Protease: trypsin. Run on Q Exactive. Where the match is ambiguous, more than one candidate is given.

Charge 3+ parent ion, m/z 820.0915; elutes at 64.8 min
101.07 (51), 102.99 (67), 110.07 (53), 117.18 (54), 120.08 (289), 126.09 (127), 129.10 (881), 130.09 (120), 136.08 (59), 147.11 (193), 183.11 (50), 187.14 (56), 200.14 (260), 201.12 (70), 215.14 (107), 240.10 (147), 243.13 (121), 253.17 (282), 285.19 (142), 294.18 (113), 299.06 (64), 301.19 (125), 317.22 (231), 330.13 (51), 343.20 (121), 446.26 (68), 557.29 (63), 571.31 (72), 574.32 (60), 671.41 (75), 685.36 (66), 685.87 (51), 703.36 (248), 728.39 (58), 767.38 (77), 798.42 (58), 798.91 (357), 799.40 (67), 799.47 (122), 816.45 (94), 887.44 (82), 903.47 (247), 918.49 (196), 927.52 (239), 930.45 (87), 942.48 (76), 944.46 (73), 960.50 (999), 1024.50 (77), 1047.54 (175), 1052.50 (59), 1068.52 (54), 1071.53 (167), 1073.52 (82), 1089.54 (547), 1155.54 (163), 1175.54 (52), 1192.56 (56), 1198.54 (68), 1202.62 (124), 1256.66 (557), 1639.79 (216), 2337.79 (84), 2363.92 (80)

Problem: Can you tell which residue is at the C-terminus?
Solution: K, lysine.

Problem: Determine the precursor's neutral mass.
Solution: It is 2457.253 Da, since (m/z − 1.00728) × 3 gives that value.

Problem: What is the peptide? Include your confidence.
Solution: AKTKLEQQVDDLEGSLEQEK[+42.0106]K
Reliability: 99%

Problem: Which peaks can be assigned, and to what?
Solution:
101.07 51 Q immonium
102.99 67 none
110.07 53 none
117.18 54 none
120.08 289 none
126.09 127 K(ac)-NH3 immonium
129.10 881 y1-H2O
130.09 120 y1-NH3
136.08 59 none
147.11 193 y1
183.11 50 b2-NH3
187.14 56 none
200.14 260 b2
201.12 70 SL internal
215.14 107 LE-CO internal
240.10 147 none
243.13 121 LE internal
253.17 282 none
285.19 142 none
294.18 113 none
299.06 64 none
301.19 125 b3
317.22 231 y2
330.13 51 VDD internal
343.20 121 none
446.26 68 y3
557.29 63 y4-NH3
571.31 72 b10^2
574.32 60 y4
671.41 75 b6
685.36 66 none
685.87 51 none
703.36 248 y5
728.39 58 none
767.38 77 none
798.42 58 none
798.91 357 none
799.40 67 none
799.47 122 b7
816.45 94 y6
887.44 82 none
903.47 247 y7
918.49 196 none
927.52 239 b8
930.45 87 none
942.48 76 y8-H2O
944.46 73 none
960.50 999 y8
1024.50 77 none
1047.54 175 none
1052.50 59 none
1068.52 54 none
1071.53 167 b19^2
1073.52 82 none
1089.54 547 y9
1155.54 163 none
1175.54 52 none
1192.56 56 none
1198.54 68 none
1202.62 124 y10
1256.66 557 b11
1639.79 216 none
2337.79 84 none
2363.92 80 none

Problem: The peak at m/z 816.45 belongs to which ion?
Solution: The identity of the m/z 816.45 peak is y6: the last 6 residues (LEQEKK), charge 1+.

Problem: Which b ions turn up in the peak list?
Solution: b2, b3, b6, b7, b8, b10, b11 and b19.